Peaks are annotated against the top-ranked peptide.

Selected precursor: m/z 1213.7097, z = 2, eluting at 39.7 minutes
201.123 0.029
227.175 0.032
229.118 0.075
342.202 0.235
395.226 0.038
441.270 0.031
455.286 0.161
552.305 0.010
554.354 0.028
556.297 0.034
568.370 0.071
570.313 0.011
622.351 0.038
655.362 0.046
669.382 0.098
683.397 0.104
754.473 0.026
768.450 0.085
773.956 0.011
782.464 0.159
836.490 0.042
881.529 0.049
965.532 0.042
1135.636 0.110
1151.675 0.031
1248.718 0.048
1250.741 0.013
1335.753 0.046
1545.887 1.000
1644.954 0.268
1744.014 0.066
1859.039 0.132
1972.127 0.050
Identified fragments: {"395.226": "y(3)", "622.351": "y(6)", "836.490": "y(8)", "965.532": "y(9)", "1135.636": "y(11)", "1248.718": "y(12)", "1335.753": "y(13)", "1545.887": "y(15)", "1644.954": "y(16)", "1744.014": "y(17)", "1859.039": "y(18)", "1972.127": "y(19)", "229.118": "b(2)", "342.202": "b(3)", "455.286": "b(4)", "568.370": "b(5)", "683.397": "b(6)", "782.464": "b(7)", "881.529": "b(8)", "201.123": "a(2)", "754.473": "a(7)", "227.175": "internal-LL", "441.270": "internal-LLDV"}
Sequences that fit:
1) DLLLLDVVPLSLGIETLGAVFTK - 99%
Formula: C114H192N24O33 | Theoretical neutral mass: 2425.4084 Da | Intensity explained: 89% | Bonds covered: 14 of 22 | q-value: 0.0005 | Order not shown by the fragments: D1-L2, P9-L10, G13-I14, T16-L17, G18-V20, F21-K23

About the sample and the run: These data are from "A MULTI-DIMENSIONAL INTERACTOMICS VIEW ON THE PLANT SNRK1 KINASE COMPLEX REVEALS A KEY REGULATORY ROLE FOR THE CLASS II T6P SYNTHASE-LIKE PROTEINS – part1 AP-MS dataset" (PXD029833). The specimen is from Arabidopsis thaliana. Enzyme used for proteolysis: trypsin.